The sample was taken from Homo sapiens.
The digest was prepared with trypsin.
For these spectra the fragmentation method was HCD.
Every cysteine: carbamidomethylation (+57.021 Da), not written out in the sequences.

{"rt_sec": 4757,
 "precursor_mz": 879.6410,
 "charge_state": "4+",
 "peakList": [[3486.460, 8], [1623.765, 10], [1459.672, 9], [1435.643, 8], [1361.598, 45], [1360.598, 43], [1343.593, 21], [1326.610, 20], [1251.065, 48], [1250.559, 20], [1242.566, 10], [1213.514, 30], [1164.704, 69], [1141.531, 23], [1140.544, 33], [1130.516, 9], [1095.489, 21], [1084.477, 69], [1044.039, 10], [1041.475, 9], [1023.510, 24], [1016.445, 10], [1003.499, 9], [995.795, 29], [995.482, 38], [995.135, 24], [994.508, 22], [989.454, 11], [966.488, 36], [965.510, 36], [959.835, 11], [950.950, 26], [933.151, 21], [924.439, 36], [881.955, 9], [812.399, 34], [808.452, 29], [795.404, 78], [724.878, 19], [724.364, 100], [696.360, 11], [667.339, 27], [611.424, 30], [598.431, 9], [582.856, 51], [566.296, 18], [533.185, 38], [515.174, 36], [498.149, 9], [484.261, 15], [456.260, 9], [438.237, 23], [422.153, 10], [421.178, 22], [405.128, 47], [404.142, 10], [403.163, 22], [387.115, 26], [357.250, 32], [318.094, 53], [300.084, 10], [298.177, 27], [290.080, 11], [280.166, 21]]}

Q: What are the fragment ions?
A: 438.237 is y3 +YQK, 566.296 is y4 +Q, 667.339 is y5 +T, 724.364 is y6 +G, 795.404 is y7 +A, 924.439 is y8 +E, 1084.477 is y9 +C, 1213.514 is y10 +E, 1360.598 is y11 +F, 1459.672 is y12 +V, 1250.559 is y21^2, 1343.593 is y22^2 +W, 995.135 is y25^3 +PTV, 318.094 is b3 +SDD, 405.128 is b4 +S, 533.185 is b5 +Q, 1016.445 is b9, 300.084 is b3-H2O, 387.115 is b4-H2O, 515.174 is b5-H2O, 1095.489 is b10-H2O, 280.166 is internal PTV-H2O, 290.080 is internal EC, 298.177 is internal PTV, 1251.065 is y21^2 M+1, 1361.598 is y11 M+1

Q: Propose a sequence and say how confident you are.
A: SDDSQPTVWPAHDVKDDYVFECEAGTQYQK (0.99)

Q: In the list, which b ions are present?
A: b3, b4, b5 and b9.

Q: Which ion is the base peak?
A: The peak at m/z 724.364 is y6: the last 6 residues (GTQYQK), charge 1+.